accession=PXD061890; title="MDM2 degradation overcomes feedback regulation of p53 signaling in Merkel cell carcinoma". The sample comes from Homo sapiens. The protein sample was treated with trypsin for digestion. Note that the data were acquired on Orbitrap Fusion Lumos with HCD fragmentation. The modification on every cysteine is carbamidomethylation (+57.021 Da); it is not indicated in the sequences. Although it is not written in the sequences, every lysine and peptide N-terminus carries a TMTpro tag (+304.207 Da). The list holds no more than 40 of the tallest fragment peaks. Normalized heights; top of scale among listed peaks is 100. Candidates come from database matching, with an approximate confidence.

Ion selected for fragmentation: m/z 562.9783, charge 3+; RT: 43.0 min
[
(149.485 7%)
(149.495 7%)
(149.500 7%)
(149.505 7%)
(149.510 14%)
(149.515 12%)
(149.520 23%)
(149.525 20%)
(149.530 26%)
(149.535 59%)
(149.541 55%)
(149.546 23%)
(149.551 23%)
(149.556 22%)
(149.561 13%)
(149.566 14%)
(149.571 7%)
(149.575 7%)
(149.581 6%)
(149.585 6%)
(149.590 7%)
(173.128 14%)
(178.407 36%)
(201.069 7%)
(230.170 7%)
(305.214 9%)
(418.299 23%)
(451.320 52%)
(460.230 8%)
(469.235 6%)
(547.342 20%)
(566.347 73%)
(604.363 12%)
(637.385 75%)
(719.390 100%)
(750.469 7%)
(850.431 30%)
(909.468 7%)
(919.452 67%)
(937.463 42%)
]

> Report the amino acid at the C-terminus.
It is lysine (K).

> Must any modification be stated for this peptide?
No modifications to list.

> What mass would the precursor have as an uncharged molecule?
Neutral mass: 1685.913 Da; formula: (m/z − 1.00728) × 3.

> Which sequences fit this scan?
{"LEGDMSLADK": "99%"}

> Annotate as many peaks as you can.
451.320 y1
566.347 y2
637.385 y3
750.469 y4
418.299 b1
547.342 b2
604.363 b3
719.390 b4
850.431 b5
937.463 b6
919.452 b6-H2O
909.468 a6
305.214 cleaved tag